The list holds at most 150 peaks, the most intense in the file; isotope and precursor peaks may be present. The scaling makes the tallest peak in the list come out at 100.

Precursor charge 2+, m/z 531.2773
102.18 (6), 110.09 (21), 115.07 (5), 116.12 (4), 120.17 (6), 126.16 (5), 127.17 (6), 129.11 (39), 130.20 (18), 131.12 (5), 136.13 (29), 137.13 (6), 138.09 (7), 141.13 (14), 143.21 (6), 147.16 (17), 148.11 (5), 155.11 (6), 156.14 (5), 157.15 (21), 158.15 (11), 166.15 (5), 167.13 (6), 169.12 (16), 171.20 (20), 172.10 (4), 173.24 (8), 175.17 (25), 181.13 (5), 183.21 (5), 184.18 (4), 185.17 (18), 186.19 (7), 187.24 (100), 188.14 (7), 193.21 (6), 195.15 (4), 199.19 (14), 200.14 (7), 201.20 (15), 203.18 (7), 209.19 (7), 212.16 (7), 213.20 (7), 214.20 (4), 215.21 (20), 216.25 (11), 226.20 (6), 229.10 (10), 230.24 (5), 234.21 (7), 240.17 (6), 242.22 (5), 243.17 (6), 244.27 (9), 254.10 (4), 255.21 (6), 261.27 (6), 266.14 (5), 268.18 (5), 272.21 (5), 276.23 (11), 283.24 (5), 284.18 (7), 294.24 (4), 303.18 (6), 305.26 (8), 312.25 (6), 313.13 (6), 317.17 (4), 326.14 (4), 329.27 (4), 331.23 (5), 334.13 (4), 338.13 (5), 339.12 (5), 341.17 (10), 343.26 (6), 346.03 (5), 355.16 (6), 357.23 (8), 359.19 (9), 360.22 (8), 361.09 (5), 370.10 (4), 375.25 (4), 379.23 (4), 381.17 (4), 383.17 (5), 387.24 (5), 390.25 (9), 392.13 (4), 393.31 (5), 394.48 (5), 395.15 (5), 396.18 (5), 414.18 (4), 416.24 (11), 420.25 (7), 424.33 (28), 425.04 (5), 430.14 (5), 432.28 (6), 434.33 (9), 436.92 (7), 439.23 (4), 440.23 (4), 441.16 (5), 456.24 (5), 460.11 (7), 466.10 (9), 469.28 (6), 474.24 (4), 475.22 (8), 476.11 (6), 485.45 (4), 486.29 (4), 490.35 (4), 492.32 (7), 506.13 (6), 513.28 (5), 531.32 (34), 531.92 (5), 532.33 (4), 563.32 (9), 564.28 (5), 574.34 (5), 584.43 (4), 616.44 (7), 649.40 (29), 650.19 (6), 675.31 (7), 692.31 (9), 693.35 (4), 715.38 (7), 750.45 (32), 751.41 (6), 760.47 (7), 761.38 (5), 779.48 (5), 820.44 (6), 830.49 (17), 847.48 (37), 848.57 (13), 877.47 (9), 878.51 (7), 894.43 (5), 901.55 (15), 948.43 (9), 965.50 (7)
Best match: TLPTSQEGTK
Confidence: 99%
Elemental formula: C44H76N12O18 | Theoretical neutral mass: 1060.5401 Da | Matched intensity: 28% | Backbone bonds with an ion: 6 of 9 | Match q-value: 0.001 | Source protein: Fibrillin-2 (LOC724421, A0A7M7MVC3)
Ions assigned: a2 at 187.24, y1-H2O at 129.11, y8 at 847.48, y7 at 750.45, y6 at 649.40, y8++ at 424.33, b2 at 215.21, y1 at 147.16, y8-NH3 at 830.49, y8 M+1 at 848.57, y4-H2O at 416.24, y4 at 434.33, y3 at 305.26, b3 at 312.25, y7 M+1 at 751.41, b3-H2O at 294.24

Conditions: Taxonomy: Apis mellifera. Recorded for this sample: material: hemocytes; extract: cell-surface tryptic shaving peptides. The protein sample was treated with trypsin for digestion. MS instrument: Orbitrap Exploris 240 | fragmentation: HCD. Low-resolution MS/MS; allow 0.5 m/z on fragment masses.